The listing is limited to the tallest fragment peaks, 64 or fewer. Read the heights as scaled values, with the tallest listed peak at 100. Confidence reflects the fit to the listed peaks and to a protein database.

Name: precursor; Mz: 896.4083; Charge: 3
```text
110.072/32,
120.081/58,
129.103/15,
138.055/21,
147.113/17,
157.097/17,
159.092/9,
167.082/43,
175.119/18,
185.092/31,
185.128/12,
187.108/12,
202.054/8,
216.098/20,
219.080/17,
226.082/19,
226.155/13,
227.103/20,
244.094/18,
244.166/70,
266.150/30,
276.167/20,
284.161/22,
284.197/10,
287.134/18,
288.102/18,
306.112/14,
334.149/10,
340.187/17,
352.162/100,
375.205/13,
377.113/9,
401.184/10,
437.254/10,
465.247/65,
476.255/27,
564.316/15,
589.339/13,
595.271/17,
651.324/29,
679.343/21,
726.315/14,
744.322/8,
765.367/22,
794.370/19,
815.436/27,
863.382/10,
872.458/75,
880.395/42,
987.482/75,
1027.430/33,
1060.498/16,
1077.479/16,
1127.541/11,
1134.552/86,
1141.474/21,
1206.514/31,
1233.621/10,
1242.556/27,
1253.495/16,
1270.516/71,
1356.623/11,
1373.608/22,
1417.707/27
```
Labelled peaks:
imm(H): 110.07
imm(F): 120.08
y1-18: 129.10
y1: 147.11
int(PS-28): 157.10
imm(W): 159.09
int(PS-18): 167.08
int(PS): 185.09
a2: 187.11
int(NE-28): 216.10
int(NE-18): 226.08
y2-18: 226.16
int(EP): 227.10
int(NE): 244.09
y2: 244.17
int(PSV-18): 266.15
int(PSV): 284.16
b3-18: 334.15
int(PEI): 340.19
b3: 352.16
y3: 375.21
int(NDM(+15.99)): 377.11
a4: 437.25
b4: 465.25
y4: 476.26
y5: 589.34
b5: 651.32
b6: 765.37
y7: 815.44
y8: 872.46
b7: 880.40
y9: 987.48
b8: 1027.43
b9-64: 1077.48
y10: 1134.55
b9: 1141.47
b10-64: 1206.51
y11: 1233.62
b10-17: 1253.50
b10: 1270.52
y13: 1417.71
Interpretation: DVHIWNDM(+15.99)NEPSVFN(+0.98)GPEITMPK
Match confidence: 95%
Runners-up: none
Molecular formula: C118H175N29O39S2; Monoisotopic mass: 2686.2043 Da; Precursor neutral mass: 2686.203 Da; Stretches of unproven order: D1-H3, P11-S12, P17-E18

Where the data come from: Organisms in this study: Spodoptera frugiperda and Trichoplusia ni. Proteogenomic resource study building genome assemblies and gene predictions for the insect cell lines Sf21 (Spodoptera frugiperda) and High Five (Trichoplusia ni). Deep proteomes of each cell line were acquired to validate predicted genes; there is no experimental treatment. The proteins had been digested by trypsin. Peaks come from MaxQuant's processed lists, in which most multiply charged fragments are given as 1+.